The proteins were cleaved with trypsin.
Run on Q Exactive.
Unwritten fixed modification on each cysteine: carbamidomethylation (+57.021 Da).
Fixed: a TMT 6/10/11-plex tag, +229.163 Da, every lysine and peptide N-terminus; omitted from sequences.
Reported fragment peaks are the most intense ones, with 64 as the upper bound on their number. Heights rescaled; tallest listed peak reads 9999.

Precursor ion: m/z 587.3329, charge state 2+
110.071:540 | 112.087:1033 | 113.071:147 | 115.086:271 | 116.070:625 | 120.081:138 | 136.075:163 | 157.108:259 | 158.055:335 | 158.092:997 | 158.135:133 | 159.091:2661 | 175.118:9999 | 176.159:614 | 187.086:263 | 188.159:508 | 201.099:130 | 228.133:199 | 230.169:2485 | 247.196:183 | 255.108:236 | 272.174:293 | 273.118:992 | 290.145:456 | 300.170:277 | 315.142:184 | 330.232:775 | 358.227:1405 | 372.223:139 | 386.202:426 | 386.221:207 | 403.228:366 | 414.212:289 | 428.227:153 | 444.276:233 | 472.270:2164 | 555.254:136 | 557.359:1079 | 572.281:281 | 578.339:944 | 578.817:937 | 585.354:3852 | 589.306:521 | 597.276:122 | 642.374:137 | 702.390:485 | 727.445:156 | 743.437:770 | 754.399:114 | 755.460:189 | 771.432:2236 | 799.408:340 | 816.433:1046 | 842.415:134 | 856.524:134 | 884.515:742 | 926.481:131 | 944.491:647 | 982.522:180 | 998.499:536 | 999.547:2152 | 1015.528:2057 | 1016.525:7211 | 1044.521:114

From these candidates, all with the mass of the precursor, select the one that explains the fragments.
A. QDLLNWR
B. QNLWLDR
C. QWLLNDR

Answer: B
Matching b and y ions: 4 for A, 12 for B and 6 for C.

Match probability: 99%
Matched peaks: 175.12 y1, 290.15 y2, 403.23 y3, 589.31 y4, 702.39 y5, 816.43 y6, 358.23 b1, 472.27 b2, 585.35 b3, 771.43 b4, 884.52 b5, 999.55 b6, 157.11 y1-H2O, 158.09 y1-NH3, 273.12 y2-NH3, 386.20 y3-NH3, 572.28 y4-NH3, 799.41 y6-NH3, 754.40 b4-NH3, 982.52 b6-NH3, 330.23 a1, 444.28 a2, 557.36 a3, 743.44 a4, 856.52 a5, 578.82 p-NH3++, 228.13 int. NL, 272.17 int. LW-CO, 300.17 int. LW, 414.21 int. NLW, 112.09 immonium R-NH3, 159.09 immonium W, 230.17 intact tag